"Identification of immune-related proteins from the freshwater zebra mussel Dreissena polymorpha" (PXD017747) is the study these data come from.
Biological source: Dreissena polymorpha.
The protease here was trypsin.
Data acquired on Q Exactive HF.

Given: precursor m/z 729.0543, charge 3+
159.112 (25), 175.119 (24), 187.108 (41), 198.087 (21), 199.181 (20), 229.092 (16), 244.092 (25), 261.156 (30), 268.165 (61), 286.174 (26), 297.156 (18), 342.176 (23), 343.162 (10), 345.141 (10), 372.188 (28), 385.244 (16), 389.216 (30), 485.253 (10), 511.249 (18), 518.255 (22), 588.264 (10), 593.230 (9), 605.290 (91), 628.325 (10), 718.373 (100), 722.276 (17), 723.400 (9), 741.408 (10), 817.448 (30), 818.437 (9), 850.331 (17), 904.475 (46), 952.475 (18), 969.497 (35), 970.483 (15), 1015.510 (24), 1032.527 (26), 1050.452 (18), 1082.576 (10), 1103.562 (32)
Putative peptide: VSVVDQINNLAQSVISEQNK (0.99)
Elemental formula: C92H157N27O34
Calculated mass: 2184.1386 Da
Mass error: +1.1 ppm
Bond coverage: 15 of 19
From protein: Uncharacterized protein (DPMN_184286, A0A9D4DIW3)
Species: Dreissena polymorpha
Observed mass: 2184.141 Da
Ions assigned: {"y2+ +NK": 261.156, "y3+ +Q": 389.216, "y4+ +E": 518.255, "y5+ +S": 605.290, "y6+ +I": 718.373, "y7+ +V": 817.448, "y8+ +S": 904.475, "y9+ +Q": 1032.527, "y10+ +A": 1103.562, "b2+ +VS": 187.108, "b3+ +V": 286.174, "b4+ +V": 385.244, "b6+ +DQ": 628.325, "b7+ +I": 741.408, "b9+ +NN": 969.497, "b10+ +L": 1082.576, "y3-NH3+": 372.188, "y5-NH3+": 588.264, "y9-NH3+": 1015.510, "b3-H2O+": 268.165, "b7-H2O+": 723.400, "b9-NH3+": 952.475, "a2+": 159.112, "int(NN)": 229.092, "int(DQ)": 244.092, "int(INN)": 342.176, "int(VDQ)": 343.162, "int(SEQ)": 345.141}
Apparently also in the isolation window: SDPSLTAFVLTSLQEC(+57.02)EER, 3+, precursor 728.02. Ions: y1+ 175.119, y4+ 593.230, y5+ 722.276, y6+ 850.331, y8+ 1050.452